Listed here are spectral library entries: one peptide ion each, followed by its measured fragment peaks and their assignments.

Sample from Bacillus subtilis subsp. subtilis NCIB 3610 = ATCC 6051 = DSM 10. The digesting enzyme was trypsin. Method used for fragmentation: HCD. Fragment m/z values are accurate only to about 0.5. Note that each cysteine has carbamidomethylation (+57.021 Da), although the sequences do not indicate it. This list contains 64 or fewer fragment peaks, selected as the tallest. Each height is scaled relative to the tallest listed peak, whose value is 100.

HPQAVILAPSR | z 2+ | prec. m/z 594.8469
201.2 5
204.1 4
217.1 9 b2-18
218.1 5
226.1 18
227.1 4
235.1 43 b2
236.1 4
256.1 6
257.1 4
262.2 4
289.2 4
297.1 17
299.1 5
317.0 6
328.1 10
329.2 6
336.1 4
342.1 12 y3-17
345.2 33 b3-18
346.2 15
347.2 6
354.1 4
359.2 8 y3
368.2 4
396.2 11
430.2 9 y4
434.2 4 b4
456.2 4
457.2 8
458.1 5
468.7 7
474.1 6
475.1 4
509.2 5
517.8 7
523.9 4
526.4 22 y10^2+
543.2 16 y5
544.5 5
577.5 33
585.3 6
586.0 100 precursor-18^2+
587.2 8
588.2 8
656.3 20 y6
657.3 4 y6 isotope
716.3 6
717.3 8
755.3 13 y7
756.4 5 y7 isotope
808.4 6 y8-18
826.4 40 y8
827.6 14 y8 isotope
846.2 11
932.4 11
933.4 40
934.5 7
937.4 7 y9-17
954.4 26 y9
955.5 12 y9 isotope
1046.4 5
1051.5 24 y10
1052.6 10 y10 isotope
Probability: 99%

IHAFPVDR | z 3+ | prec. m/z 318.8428
203.1 3
209.1 2
215.1 6
221.1 82
221.9 1
229.0 1
231.1 2
234.2 2
235.4 1
243.5 2
244.2 1
249.1 6
251.1 7 b2
254.1 1
259.8 3
268.7 2
271.0 5
273.3 3
279.7 5
284.1 1
288.4 15
290.2 8 y2
291.1 2
301.2 2
302.1 2
310.2 5
322.2 10 b3
323.1 2
328.3 2
338.1 1
344.2 1
345.2 8
354.2 2
356.2 1
371.2 2 y3-18
372.2 3
374.1 2
384.1 1
389.2 100 y3
390.2 2 y3 isotope
399.2 5
441.2 1
469.2 5
470.1 1
486.2 2 y4
492.2 1
501.2 1
518.2 11
519.2 2
536.2 27
576.2 4
Probability: 95%

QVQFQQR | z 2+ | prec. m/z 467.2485
200.4 16
201.2 11
204.1 8
209.1 9
210.1 18 b2-18
211.2 13
228.2 11 b2
231.1 10
241.1 10
243.2 15
249.1 12
257.2 18
259.0 7
263.1 7
267.1 8
270.1 10
275.9 10
286.2 8 y2-17
303.2 31 y2
304.2 7
306.2 8
310.0 7
338.1 19 b3-18
339.2 41 b3-17
344.8 20
353.1 10
354.0 9
356.2 9 b3
361.1 9
368.2 13
370.2 8
372.1 7
380.3 7
382.6 12
387.2 7
388.4 9
396.1 11
404.2 7
414.2 10 y3-17
421.1 9
431.2 28 y3
432.2 25
439.2 15
443.4 8
449.2 26
450.2 22
458.4 100 precursor-18^2+
478.1 7
495.9 7
513.1 11
561.1 12
578.2 46 y4
579.2 10 y4 isotope
637.2 8
689.3 22 y5-17
690.3 7 y5-17 isotope
706.3 71 y5
707.4 13 y5 isotope
719.3 9
720.3 10
721.2 12
734.4 13
804.4 9
805.4 22 y6
Probability: 99%

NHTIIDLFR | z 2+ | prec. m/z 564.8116
207.1 31
208.1 6
217.1 5
218.2 39
224.1 10 a2
226.1 5
235.1 100 b2-17
236.1 11
252.1 93 b2
253.1 10
291.2 7
305.1 8 y2-17
318.1 5
319.1 5
322.2 4 y2
331.2 24
335.2 11 b3-18
336.2 16 b3-17
342.1 4
348.1 36
353.1 16 b3
373.1 4
391.2 14
403.2 6
419.2 13
431.2 5
435.2 39 y3
436.1 8 y3 isotope
443.2 4
448.1 8 b4-18
452.7 8
466.1 6 b4
487.7 7
494.3 6
499.0 30
503.6 4
507.9 20 y8^2+
512.9 12
516.2 4
517.2 11
526.4 5
538.8 42
547.6 77
550.3 16 y4
556.2 69 precursor-18^2+
642.2 4
663.3 34 y5
664.3 9 y5 isotope
676.2 4 b6-18
694.4 5 b6
696.4 4
757.3 8
759.2 4
776.4 47 y6
777.4 14 y6 isotope
780.3 9
781.2 21
782.4 5
859.4 14 y7-18
860.5 7
877.4 92 y7
878.5 33 y7 isotope
887.5 5
888.5 4
Probability: 99%